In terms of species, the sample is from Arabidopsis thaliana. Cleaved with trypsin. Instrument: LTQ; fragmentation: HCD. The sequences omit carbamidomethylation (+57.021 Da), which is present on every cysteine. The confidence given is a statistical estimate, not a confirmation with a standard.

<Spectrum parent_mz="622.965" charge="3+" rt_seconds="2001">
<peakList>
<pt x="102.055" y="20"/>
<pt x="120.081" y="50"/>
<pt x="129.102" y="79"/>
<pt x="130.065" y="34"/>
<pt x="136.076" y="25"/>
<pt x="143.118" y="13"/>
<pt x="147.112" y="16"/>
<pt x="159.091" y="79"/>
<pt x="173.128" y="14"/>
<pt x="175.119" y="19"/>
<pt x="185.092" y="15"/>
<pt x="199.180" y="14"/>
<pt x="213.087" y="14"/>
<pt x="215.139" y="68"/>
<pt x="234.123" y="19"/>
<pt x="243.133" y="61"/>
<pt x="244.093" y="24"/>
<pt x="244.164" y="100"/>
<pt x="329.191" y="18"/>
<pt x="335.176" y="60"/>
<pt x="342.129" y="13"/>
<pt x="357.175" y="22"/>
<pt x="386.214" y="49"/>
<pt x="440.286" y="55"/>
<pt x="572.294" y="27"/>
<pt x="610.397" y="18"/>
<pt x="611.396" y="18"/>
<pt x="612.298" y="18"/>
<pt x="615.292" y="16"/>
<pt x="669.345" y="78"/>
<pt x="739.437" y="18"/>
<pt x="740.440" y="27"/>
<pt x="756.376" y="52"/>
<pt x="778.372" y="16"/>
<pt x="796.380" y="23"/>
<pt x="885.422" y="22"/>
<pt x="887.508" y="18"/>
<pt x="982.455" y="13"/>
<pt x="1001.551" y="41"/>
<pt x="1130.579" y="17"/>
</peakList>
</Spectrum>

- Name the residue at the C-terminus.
  That is arginine (R).

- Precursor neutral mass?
  By the relation M = (m/z − 1.00728) × 3, M is 1865.873 Da.

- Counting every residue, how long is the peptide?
  17 residues in total.

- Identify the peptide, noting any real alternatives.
  AAKPDEPSWESPWGPGR, 0.99

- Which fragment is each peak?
  - imm E, 102.06
- imm W, 159.09
- y1, 175.12
- y3, 329.19
- y6^2, 335.18
- int(PDE), 342.13
- y4, 386.21
- y5, 572.29
- b6, 612.30
- y6, 669.35
- y7, 756.38
- b8-H2O, 778.37
- b8, 796.38
- y8, 885.42
- b9, 982.46

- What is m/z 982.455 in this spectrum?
  m/z 982.455 corresponds to b9, i.e. the first 9 residues (AAKPDEPSW), charge 1+.

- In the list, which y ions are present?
  y1, y3, y4, y5, y6, y7 and y8.

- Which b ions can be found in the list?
  b6, b8 and b9.